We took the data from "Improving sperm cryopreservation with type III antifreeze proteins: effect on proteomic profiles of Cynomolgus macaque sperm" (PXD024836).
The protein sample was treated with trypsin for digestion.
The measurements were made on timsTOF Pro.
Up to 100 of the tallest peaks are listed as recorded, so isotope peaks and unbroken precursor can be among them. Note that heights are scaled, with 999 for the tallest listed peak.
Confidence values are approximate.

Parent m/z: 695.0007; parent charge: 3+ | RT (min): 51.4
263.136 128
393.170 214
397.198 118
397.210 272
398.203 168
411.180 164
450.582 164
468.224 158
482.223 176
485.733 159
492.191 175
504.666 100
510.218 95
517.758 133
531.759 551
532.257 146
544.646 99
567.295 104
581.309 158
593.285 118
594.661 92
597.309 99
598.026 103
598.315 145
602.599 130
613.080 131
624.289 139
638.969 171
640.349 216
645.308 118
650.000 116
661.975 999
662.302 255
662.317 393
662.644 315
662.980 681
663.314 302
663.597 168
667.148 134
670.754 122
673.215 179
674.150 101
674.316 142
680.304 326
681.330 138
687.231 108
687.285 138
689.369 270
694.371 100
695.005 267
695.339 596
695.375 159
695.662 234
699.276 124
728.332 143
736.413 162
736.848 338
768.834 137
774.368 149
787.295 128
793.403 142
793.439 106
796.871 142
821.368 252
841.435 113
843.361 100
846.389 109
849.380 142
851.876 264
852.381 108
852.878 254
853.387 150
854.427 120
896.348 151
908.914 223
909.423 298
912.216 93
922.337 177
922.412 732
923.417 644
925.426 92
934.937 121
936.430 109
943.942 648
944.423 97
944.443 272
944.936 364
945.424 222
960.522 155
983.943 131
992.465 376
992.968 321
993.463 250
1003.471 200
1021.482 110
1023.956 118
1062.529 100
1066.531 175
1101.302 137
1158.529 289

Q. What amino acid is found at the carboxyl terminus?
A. R, arginine.

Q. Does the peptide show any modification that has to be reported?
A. Reportable modification: yes; carbamidomethylation on C13.

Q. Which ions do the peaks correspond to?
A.
821.368 → y6
411.180 → y6++
922.412 → y7 +T
1021.482 → y8 +V
1158.529 → y9 +H
680.304 → y11++ +NS
736.848 → y12++ +L
851.876 → y14++ +DD
943.942 → y16++ +AL
992.465 → y17++ +P
661.975 → y17+++
1062.529 → b10
531.759 → b10++
581.309 → b11++ +V
1003.471 → y8-H2O
728.332 → y12-NH3++
843.361 → y14-NH3++
934.937 → y16-H2O++
983.943 → y17-NH3++
593.285 → b6-H2O
695.005 → p+++
532.257 → b10++ iso1
695.339 → p+++ iso1
852.381 → y14++ iso1
923.417 → y7 iso1
944.443 → y16++ iso1
992.968 → y17++ iso1
993.463 → y17++ iso2

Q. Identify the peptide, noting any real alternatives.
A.
1) VPALDDLNSHVTC(cam)SVYHR - 0.99